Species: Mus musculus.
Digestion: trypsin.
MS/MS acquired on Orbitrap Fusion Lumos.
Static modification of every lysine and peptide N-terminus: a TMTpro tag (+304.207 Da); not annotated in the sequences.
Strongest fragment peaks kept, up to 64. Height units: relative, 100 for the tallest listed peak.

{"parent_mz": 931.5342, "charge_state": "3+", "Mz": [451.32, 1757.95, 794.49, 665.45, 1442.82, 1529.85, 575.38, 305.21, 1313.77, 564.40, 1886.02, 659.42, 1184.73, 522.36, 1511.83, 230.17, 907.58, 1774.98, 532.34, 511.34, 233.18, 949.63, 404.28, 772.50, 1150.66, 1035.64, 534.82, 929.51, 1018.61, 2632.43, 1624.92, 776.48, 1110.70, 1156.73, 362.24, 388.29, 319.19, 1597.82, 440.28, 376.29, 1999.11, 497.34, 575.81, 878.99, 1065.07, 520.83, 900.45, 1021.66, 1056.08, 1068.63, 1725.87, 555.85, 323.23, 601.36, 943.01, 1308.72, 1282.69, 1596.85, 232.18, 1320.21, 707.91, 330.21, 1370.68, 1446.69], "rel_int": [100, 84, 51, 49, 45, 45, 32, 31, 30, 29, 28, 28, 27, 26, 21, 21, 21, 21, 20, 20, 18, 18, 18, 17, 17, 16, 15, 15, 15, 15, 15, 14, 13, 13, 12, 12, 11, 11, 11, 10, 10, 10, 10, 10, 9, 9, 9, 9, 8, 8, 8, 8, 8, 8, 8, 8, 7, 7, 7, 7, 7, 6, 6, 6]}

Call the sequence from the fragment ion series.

The precursor at m/z 931.5342 with charge 3+ has a neutral mass of 2791.581 Da.

In the y series, reading runs from the C-terminus and begins at water plus a proton (19.018):
y1 451.32: +432.30 = K(+304.21)
y2 564.40: +113.08 = L/I
y3 665.45: +101.05 = T
y4 794.49: +129.04 = E
y5 907.58: +113.09 = L/I
y6 1035.64: +128.06 = Q
y7 1150.66: +115.02 = D
Difference between MH+ and the last y ion: 1641.93 = a gap of unknown composition

The b ladder begins at 1.007 (a proton) and is read from the N-terminus:
b1 404.28: +403.27 = V with the terminal +304.21
b? 1021.66: +617.38 = a gap of unknown composition
b? 1184.73: +163.07 = Y
b? 1313.77: +129.04 = E
b? 1442.82: +129.05 = E
b? 1529.85: +87.03 = S
b? 1757.95: +228.10 = a gap that may be D + L/I, or E + V, or M + P, or N + N (this step gives no order)
b? 1886.02: +128.07 = Q
b? 1999.11: +113.09 = L/I

The complement of y 1150.66 lies 113.09 from b 1529.85: L/I

Reading, N- to C-terminus: V[gap 617.38]YEESLDQLETLK (unresolved stretches are given as masses). L stands for leucine or isoleucine, which have the same mass.

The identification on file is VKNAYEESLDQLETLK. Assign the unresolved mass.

617.38 = K[+304.2071]NA (calculated 617.382)
Peptide mass: 2791.579 Da (calculated).

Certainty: 99%
Identified fragments: 451.32 y(1) | 564.40 y(2) | 665.45 y(3) | 794.49 y(4) | 907.58 y(5) | 1035.64 y(6) | 1150.66 y(7) | 404.28 b(1) | 1021.66 b(4) | 511.34 b(4)++ | 1184.73 b(5) | 1313.77 b(6) | 1442.82 b(7) | 1529.85 b(8) | 1757.95 b(10) | 1886.02 b(11) | 1999.11 b(12) | 776.48 y(4)-H2O | 1018.61 y(6)-NH3 | 1511.83 b(8)-H2O | 1624.92 b(9)-H2O | 376.29 a(1) | 1156.73 a(5) | 305.21 intact tag